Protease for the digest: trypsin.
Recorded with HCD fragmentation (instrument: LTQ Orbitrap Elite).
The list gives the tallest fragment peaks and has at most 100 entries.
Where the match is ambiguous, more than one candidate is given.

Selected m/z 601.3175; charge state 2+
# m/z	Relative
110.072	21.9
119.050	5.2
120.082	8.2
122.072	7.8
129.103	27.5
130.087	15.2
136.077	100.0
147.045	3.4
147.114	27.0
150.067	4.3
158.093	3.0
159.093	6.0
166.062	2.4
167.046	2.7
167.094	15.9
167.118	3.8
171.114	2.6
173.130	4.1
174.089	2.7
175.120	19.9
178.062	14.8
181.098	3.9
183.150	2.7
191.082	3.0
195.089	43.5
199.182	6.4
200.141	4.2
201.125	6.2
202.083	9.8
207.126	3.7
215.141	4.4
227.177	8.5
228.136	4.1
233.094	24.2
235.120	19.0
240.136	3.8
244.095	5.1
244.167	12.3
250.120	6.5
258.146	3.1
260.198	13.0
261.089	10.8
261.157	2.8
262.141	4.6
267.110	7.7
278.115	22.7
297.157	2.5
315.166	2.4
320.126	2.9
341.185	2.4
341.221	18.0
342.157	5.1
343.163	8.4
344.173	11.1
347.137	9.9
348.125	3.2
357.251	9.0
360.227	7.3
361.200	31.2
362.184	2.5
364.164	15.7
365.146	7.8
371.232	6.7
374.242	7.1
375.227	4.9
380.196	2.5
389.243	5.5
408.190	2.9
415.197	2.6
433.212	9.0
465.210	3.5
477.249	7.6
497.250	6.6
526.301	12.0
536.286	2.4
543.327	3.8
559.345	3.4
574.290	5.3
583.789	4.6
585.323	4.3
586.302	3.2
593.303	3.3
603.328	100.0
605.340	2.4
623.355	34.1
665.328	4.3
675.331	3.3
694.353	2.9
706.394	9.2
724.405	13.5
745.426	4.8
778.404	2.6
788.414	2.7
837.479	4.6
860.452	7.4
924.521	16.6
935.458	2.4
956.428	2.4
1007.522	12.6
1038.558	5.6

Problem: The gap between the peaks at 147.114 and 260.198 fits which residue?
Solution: The residue mass of leucine or isoleucine (L/I) is 113.084, which matches the gap of 113.084.

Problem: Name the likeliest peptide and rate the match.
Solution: YNSLTPHEIK (near certain, 99%)

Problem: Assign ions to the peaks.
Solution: 136.077 Imm-Y, 623.355 y5, 129.103 y1-H2O, 147.114 y1, 278.115 b2, 110.072 Imm-H, 924.521 y8, 364.164 internal PHE, 130.087 y1-NH3, 724.405 y6, 260.198 y2, 526.301 y4, 261.089 b2-NH3, 347.137 b3-H2O, 706.394 y6-H2O, 365.146 b3, 477.249 internal PHEI, 371.232 y3-H2O, 250.120 a2, 1038.558 y9, 389.243 y3, 465.210 internal TPHE, 348.125 b3-NH3, 380.196 internal HEI, 297.157 internal NSL-H2O, 362.184 internal HEI-H2O, 315.166 internal NSL, 605.340 y5-H2O
Probably co-isolated: GHFDSGLQGGVK [z=2] - 195.089 b2, 342.157 b3, 360.227 y4, 745.426 y8, 860.452 y9, 956.428 b10, 1007.522 y10